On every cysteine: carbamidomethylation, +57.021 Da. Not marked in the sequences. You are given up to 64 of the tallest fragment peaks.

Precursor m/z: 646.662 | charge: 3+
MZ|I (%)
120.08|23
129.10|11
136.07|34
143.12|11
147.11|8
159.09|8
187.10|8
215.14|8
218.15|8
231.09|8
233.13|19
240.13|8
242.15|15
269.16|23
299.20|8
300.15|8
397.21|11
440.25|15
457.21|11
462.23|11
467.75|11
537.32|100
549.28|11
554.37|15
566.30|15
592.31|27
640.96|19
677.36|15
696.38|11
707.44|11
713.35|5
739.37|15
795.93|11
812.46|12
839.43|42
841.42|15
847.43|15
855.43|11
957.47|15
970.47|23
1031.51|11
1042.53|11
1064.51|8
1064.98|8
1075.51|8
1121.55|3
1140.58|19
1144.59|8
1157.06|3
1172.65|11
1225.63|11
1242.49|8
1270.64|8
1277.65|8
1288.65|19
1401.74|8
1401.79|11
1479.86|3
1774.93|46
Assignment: YPSLSLHGIEGAFYGAGAK
Confidence: 99%
Theoretical neutral mass: 1936.9683 Da | Explained intensity: 40% | Backbone bonds with an ion: 13 of 18 | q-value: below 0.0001 | Order not shown by the fragments: S5-L6, G11-A12, Y14-G17
Peak identities: y18 at 1774.93; y17²⁺ at 839.43; imm Y at 136.07; y18³⁺ at 592.31; imm F at 120.08; y10 at 970.47; a2 at 233.13; y12 at 1140.58; y6 at 566.30; y15²⁺ at 739.37; y9 at 841.42; b10²⁺ at 549.28; y16²⁺ at 795.93; b8 at 855.43; b12 at 1225.63; y1 at 147.11; y2 at 218.15; y13 at 1277.65; y7 at 713.35

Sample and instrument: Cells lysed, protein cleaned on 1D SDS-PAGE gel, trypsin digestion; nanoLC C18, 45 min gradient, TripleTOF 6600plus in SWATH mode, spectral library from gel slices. Recorded for this sample: organism: Schwanniomyces etchellsii; strain: CECT 11406; material: yeast cells. The digest was prepared with trypsin. Instrument: TripleTOF 6600+.